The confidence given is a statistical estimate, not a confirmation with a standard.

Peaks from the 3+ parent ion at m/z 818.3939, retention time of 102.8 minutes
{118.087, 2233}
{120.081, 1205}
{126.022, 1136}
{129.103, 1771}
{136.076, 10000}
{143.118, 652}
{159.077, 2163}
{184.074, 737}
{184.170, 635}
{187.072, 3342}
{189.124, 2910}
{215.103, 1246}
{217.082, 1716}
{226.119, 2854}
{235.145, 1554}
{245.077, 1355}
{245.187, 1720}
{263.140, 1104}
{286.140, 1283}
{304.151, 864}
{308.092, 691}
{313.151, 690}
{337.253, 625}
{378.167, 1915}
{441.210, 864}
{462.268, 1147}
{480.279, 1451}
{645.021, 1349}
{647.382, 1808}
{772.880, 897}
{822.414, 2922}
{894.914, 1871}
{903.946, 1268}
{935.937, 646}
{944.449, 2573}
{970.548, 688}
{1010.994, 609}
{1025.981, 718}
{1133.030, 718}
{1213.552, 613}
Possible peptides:
  DEPQSQWDKVKDFANVYVDAV, probability 90%
Chemical formula: C110H161N27O37
Calculated mass: 2452.1547 Da
Error: +2.1 ppm
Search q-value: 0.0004
From protein: Apolipoprotein A-I (Apoa1, Q00623)
Organism: Mus musculus
Ions assigned:
mz,ion
136.076,imm Y
187.072,int(DA)
189.124,y2
226.119,int(PQ)
944.449,b16++
118.087,y1
159.077,int(DA-CO)
378.167,int(YVD)
894.914,b15++
217.082,a2
235.145,int(VY-CO)
245.077,b2
286.140,y3-H2O
215.103,int(VD)
120.081,imm F
263.140,int(VY)
304.151,y3
441.210,int(PQSQ)
1025.981,b17++
1133.030,b19++
313.151,int(PQS)
935.937,b16-NH3++
1213.552,b10

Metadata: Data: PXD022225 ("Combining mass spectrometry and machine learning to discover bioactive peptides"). Sample origin: Mus musculus. Data were acquired on peptides that had not been treated with a protease. The fragmentation method was HCD.